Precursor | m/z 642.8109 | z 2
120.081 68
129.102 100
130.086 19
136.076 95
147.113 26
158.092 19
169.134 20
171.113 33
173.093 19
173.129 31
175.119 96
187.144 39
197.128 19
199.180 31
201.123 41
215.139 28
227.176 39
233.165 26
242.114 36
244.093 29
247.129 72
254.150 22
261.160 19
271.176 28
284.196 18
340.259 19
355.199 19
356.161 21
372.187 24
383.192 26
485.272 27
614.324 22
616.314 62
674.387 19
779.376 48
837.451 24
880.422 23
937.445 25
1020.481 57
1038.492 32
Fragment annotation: 247.129 [y2], 372.187 [b4], 485.272 [b5], 616.314 [b6], 779.376 [b7], 880.422 [b8], 937.445 [b9], 1038.492 [b10], 1020.481 [b10-H2O], 244.093 [int(GAD)], 136.076 [imm. Y]
ID: KGADIMYTGTLD
Posterior probability: 99%
Modifications: none | Theoretical neutral mass: 1283.6068 Da | Precursor error: +0.4 ppm | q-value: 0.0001 | Protein's organism: Mus musculus | Termini: one end was not made by the enzyme

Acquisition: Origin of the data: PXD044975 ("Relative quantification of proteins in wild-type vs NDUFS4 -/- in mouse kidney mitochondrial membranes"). The sample analysed here came from Mus musculus. Conditions of this sample: material: kidney mitochondrial membranes; genotype: Ndufs4 knockout (-/-); health: Leigh syndrome model; time: age 4-5 weeks. Proteolysis: trypsin. Acquired on Q Exactive HF with HCD.